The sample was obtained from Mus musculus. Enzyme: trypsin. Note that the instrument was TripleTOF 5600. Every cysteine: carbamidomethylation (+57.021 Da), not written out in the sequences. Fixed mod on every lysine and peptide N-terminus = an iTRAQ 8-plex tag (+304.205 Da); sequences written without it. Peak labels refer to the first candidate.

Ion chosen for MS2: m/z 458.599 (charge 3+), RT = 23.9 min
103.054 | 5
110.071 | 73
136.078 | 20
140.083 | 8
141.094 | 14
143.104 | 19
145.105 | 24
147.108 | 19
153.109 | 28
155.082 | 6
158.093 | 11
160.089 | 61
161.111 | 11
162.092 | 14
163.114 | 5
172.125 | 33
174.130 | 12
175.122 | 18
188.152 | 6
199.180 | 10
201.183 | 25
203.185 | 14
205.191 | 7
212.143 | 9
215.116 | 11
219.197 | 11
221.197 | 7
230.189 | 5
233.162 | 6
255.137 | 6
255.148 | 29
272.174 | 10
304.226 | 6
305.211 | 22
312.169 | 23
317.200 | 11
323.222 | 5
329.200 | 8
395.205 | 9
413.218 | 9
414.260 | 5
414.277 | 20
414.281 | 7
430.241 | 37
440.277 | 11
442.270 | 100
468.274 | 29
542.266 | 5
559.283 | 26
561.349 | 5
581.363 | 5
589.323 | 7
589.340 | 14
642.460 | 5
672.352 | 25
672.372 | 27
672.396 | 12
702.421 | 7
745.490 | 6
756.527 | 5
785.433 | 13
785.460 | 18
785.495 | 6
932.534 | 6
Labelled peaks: 175.12 is y1 +R, 272.17 is y2 +P, 430.24 is y4 +TG, 559.28 is y5 +E, 672.37 is y6 +I, 785.46 is y7 +L, 932.53 is y8 +F, 442.27 is b1 +H, 589.34 is b2 +F, 702.42 is b3 +L, 158.09 is y1-NH3, 255.15 is y2-NH3, 312.17 is y3-NH3, 413.22 is y4-NH3, 542.27 is y5-NH3, 414.28 is a1, 561.35 is a2, 155.08 is internal GP, 110.07 is imm H, 305.21 is whole tag
Sequences that fit:
1. HFLIETGPR, probability 0.99
Formula: C56[13C]7H100N17[15N]O16
Explained intensity: 45%
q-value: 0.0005
Source protein: Tensin-1 (Tns1, E9Q0S6)
Position in protein: 1679-1687
Protein's organism: Mus musculus
Measured neutral mass: 1372.775 Da